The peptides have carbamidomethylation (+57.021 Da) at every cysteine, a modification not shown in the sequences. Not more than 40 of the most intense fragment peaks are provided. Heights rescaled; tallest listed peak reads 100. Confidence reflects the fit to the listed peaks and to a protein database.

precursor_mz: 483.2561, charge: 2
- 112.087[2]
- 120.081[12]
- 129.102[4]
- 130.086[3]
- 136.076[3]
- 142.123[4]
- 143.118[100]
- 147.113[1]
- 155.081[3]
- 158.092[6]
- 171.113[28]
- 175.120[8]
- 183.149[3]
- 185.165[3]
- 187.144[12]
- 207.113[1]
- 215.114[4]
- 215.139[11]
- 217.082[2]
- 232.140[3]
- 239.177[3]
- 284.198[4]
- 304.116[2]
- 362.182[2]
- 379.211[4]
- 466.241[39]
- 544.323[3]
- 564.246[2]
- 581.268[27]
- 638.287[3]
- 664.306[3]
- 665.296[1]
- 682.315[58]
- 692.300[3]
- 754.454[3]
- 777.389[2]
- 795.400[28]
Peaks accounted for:
175.12	y1 +R
232.14	y2 +G
379.21	y3 +F
466.24	y4 +S
581.27	y5 +D
682.32	y6 +T
795.40	y7 +I
171.11	b2 +GI
284.20	b3 +I
158.09	y1-NH3
215.11	y2-NH3
362.18	y3-NH3
564.25	y5-NH3
664.31	y6-H2O
777.39	y7-H2O
143.12	a2
187.14	internal IT-CO
215.14	internal IT
217.08	internal TD
304.12	internal TDS
112.09	Imm-R-NH3
120.08	Imm-F
Best hit: GIITDSFGR
Confidence in the match: 0.99
Modifications: none | Intensity explained: 90% | Bonds covered: 7 of 8 | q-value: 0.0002 | Order not shown by the fragments: G1-I2

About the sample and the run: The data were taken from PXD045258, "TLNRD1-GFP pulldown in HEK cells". The analysed material came from Homo sapiens. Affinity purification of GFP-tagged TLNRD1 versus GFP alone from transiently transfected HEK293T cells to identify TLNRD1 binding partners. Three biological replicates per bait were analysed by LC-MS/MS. The sample: strain: HEK293T; material: cell lysate; genotype: transient expression of GFP-TLNRD1; treatment: GFP-TLNRD1 bait; medium: DMEM with 10% fetal bovine serum; extract: GFP-Trap pulldown. The sample was digested using trypsin. Instrument: Orbitrap Fusion Lumos; fragmentation: HCD.